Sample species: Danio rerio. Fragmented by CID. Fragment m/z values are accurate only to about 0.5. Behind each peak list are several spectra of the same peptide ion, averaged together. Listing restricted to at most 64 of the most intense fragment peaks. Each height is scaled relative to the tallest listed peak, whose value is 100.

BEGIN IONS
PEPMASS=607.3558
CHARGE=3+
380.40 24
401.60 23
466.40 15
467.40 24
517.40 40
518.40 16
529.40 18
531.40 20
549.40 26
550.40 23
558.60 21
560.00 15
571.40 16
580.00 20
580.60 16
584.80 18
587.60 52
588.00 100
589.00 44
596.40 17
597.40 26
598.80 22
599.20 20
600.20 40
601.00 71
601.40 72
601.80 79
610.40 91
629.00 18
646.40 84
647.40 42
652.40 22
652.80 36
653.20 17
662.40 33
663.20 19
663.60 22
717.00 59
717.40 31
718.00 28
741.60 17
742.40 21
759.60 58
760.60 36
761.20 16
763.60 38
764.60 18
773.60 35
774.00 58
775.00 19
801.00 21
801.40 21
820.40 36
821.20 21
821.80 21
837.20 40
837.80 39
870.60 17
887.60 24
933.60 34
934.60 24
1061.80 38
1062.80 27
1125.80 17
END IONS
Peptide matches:
- LPPLQITGLQLEELQK, high
Modified residues: none
Matched intensity: 51%
Peak identities:
588.00	b11 2+
646.40	y5
601.80	precursor-H2O 3+
717.00	b13 2+
759.60	y6
647.40	y5 isotope
517.40	y4
837.80	b15 2+
763.60	b7
1061.80	b10
652.80	b12 2+
760.60	y6 isotope
820.40	b8
773.60	b14 2+
933.60	b9
662.40	b6
1062.80	b10 isotope
549.40	b5
467.40	b9 2+
934.60	b9 isotope
380.40	y6 2+
887.60	y7
742.40	y6-NH3
580.00	y10 2+
531.40	b10 2+ or b5-H2O
764.60	b7 isotope
529.40	y9 2+
870.60	y7-NH3
518.40	y4 isotope